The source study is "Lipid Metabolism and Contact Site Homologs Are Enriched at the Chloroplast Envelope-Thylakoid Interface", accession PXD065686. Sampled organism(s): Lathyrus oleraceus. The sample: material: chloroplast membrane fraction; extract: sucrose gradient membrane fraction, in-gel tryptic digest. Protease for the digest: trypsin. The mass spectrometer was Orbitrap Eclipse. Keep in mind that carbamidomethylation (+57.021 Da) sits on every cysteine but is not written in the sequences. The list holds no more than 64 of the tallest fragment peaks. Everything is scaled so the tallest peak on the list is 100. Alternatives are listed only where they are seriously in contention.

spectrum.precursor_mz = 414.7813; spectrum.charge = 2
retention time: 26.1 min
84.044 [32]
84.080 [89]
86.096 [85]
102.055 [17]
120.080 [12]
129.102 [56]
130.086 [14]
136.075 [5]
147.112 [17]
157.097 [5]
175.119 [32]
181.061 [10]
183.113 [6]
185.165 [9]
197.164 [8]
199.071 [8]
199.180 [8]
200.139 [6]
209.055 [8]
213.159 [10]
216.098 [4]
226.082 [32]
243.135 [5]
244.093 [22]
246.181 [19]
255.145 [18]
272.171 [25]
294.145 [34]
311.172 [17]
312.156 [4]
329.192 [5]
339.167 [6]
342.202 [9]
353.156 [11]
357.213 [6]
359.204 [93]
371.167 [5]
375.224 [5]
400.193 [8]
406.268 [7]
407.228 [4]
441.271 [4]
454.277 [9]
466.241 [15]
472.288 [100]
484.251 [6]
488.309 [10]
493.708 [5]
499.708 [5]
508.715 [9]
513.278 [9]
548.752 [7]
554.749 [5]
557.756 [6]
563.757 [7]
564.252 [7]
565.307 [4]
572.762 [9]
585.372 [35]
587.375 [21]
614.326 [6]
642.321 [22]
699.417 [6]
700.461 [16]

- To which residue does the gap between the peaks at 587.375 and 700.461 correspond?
  Peak-to-peak difference 113.086; matches leucine or isoleucine (L/I), residue mass 113.084.

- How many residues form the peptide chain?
  It contains 7 residues.

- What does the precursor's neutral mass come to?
  A neutral mass of 827.548 Da follows from (m/z − 1.00728) × 2.

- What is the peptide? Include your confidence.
  KLVLEVK (confidence 99%)

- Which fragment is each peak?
  84.044 imm. E-H2O | 84.080 imm. K-NH3 | 86.096 imm. L/I | 102.055 imm. E | 129.102 y1-H2O | 130.086 y1-NH3 | 147.112 y1 | 246.181 y2 | 357.213 y3-H2O | 375.224 y3 | 406.268 p-NH3++ | 488.309 y4 | 587.375 y5 | 700.461 y6
Apparently also in the isolation window: ENILSPR [z=2] - 175.119 y1 | 244.093 b2 | 272.171 y2 | 359.204 y3 | 472.288 y4 | 585.372 y5 | 699.417 y6